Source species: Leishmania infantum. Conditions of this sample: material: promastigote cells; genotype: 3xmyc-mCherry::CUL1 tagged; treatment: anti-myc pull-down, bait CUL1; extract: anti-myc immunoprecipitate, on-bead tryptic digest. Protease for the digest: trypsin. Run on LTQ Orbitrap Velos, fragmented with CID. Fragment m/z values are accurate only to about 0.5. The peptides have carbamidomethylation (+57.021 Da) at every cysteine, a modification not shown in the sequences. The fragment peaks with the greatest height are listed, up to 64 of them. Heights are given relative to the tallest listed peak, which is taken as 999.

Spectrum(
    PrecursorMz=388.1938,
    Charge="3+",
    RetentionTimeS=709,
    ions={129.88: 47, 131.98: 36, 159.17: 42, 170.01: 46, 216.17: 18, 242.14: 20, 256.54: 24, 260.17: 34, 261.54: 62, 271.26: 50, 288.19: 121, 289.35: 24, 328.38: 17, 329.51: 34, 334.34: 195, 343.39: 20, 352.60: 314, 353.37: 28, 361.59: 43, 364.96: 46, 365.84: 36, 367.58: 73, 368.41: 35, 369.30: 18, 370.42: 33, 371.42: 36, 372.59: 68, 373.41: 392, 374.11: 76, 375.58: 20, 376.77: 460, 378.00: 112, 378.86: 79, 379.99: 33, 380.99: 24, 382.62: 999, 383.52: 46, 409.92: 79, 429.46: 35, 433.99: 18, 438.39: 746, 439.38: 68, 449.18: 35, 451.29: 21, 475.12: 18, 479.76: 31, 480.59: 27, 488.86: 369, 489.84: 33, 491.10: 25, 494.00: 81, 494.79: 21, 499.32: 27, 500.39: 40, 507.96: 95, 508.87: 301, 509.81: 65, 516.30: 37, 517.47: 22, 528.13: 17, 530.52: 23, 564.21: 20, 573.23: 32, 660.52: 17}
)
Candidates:
  WTGYSGHINK (0.99)
Modifications: none
Precursor mass error: +2.5 ppm
Matched intensity: 27%
Cleavages seen: 4 of 9
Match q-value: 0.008
Peak annotations: 288.19: b2, 438.39: y8^2, 488.86: y9^2, 507.96: b4, 508.87: b9^2